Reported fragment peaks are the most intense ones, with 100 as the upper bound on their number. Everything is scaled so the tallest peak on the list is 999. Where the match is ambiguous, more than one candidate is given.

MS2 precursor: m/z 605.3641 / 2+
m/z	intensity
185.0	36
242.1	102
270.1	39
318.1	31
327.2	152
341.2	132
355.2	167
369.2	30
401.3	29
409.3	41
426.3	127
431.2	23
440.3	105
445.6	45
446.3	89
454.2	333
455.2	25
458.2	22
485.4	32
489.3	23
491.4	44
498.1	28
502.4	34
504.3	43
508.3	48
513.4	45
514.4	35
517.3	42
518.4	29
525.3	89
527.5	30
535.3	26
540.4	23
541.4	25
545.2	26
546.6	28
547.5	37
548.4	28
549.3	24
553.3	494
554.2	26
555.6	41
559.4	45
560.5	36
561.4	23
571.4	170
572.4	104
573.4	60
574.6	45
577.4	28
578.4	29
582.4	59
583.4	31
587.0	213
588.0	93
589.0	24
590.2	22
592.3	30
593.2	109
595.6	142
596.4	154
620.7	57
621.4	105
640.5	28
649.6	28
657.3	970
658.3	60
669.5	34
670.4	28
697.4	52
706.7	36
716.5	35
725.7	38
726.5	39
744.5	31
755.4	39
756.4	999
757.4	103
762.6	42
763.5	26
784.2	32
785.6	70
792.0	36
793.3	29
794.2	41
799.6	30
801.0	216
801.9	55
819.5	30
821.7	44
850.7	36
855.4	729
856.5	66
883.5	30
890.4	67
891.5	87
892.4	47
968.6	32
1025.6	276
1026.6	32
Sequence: AIGLVVPELNGK
Assignment confidence: 99%
PTMs: none | Formula: C55H96N14O16 | Precursor error: +0.6 ppm | Intensity explained: 56% | Bonds covered: 7 of 11 | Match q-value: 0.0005 | Measured neutral mass: 1208.714 Da
Explained peaks: b(2) 185.0; b(3) 242.1; y(3) 318.1; a(4) 327.2; b(4) 355.2; a(5) 426.3; y(4) 431.2; b(5) 454.2; b(5) isotope 455.2; a(6) 525.3; b(6)-H2O 535.3; b(6) 553.3; b(6) isotope 554.2; precursor-H2O++ 596.4; y(6) 657.3; y(6) isotope 658.3; y(7) 756.4; y(7) isotope 757.4; y(8) 855.4; y(8) isotope 856.5; y(10) 1025.6; y(10) isotope 1026.6

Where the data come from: The peptides result from digestion with trypsin. Fragmentation: CID; instrument: LTQ Orbitrap Velos. The fragment scans are low resolution (about ±0.5 m/z).